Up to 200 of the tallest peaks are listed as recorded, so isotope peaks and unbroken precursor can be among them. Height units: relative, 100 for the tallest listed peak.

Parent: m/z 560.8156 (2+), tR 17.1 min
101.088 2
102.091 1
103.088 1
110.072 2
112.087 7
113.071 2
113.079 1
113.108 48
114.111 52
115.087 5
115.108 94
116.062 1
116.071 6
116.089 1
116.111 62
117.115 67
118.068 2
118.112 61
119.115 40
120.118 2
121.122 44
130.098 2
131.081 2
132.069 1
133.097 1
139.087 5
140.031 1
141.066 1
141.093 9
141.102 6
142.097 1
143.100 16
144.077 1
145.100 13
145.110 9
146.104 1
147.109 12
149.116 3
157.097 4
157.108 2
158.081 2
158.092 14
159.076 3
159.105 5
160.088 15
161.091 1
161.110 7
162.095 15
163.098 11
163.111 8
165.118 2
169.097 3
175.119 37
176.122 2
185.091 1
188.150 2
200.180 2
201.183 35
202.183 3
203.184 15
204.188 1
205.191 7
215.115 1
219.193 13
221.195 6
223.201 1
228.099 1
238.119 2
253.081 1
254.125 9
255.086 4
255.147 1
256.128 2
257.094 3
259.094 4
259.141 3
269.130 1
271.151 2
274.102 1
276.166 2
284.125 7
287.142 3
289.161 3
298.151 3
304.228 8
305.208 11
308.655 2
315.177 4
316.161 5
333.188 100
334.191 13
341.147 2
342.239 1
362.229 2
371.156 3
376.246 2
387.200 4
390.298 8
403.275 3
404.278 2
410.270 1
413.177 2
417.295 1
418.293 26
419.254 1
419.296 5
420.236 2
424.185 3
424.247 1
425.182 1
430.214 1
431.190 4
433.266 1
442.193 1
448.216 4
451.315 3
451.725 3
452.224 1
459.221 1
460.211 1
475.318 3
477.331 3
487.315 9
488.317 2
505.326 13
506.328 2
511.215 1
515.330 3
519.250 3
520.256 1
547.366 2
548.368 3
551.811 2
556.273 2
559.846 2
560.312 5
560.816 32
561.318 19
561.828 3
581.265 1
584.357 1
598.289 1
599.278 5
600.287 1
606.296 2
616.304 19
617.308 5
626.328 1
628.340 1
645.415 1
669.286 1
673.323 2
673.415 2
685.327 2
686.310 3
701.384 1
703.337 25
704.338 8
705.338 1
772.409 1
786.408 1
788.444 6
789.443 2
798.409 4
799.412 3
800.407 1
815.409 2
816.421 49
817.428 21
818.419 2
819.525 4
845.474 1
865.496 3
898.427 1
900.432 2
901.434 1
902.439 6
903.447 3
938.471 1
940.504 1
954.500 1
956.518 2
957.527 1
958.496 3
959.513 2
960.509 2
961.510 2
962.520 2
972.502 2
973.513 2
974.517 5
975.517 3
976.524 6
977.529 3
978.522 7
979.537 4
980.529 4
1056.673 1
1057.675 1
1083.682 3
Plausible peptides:
- (+304.21)-LSPADGTR [99%]
Mods: an iTRAQ 8-plex tag on the N-terminus
Formula: C40[13C]7H81N14[15N]O16
Calculated mass: 1119.6191 Da
Share of listed intensity explained: 63%
Bonds covered: 7 of 7
Residues whose order the peaks leave open: none
Peak assignments: 112.087: imm. R-NH3; 113.108: tag reporter; 114.111: tag reporter; 115.108: tag reporter; 116.111: tag reporter; 117.115: tag reporter; 118.112: tag reporter; 119.115: tag reporter; 120.118: tag reporter; 121.122: tag reporter; 131.081: internal GT-CO; 141.066: internal GT-H2O; 141.102: internal PA-CO; 157.097: internal SP-CO; 157.108: y1-H2O+; 158.092: y1-NH3+; 159.076: internal GT; 169.097: internal PA; 175.119: y1+; 176.122: y1+ isotope; 185.091: internal SP; 238.119: internal SPA-H2O; 256.128: internal SPA; 259.141: y2-NH3+; 274.102: internal DGT; 276.166: y2+; 284.125: internal PAD; 308.655: y6++; 315.177: y3-H2O+; 316.161: y3-NH3+; 333.188: y3+; 334.191: y3+ isotope; 341.147: internal PADG; 371.156: internal SPAD; 390.298: a1+; 418.293: b1+; 419.296: b1+ isotope; 431.190: y4-NH3+; 442.193: internal PADGT; 448.216: y4+; 477.331: a2+; 487.315: b2-H2O+; 488.317: b2-H2O+ isotope; 505.326: b2+; 506.328: b2+ isotope; 519.250: y5+; 520.256: y5+ isotope; 551.811: p-H2O++; 560.816: p++; 561.318: p++ isotope; 598.289: y6-H2O+; 599.278: y6-NH3+; 616.304: y6+; 617.308: y6+ isotope; 673.415: b4+; 685.327: y7-H2O+; 686.310: y7-NH3+; 703.337: y7+; 704.338: y7+ isotope; 705.338: y7+ 2nd isotope; 788.444: b5+; 789.443: b5+ isotope; 845.474: b6+

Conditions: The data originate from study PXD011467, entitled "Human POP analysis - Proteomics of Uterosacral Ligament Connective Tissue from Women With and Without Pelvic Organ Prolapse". Organism: Homo sapiens. Sample details: material: uterosacral ligament connective tissue. Enzymatic digestion was performed using trypsin. These spectra were measured on Q Exactive.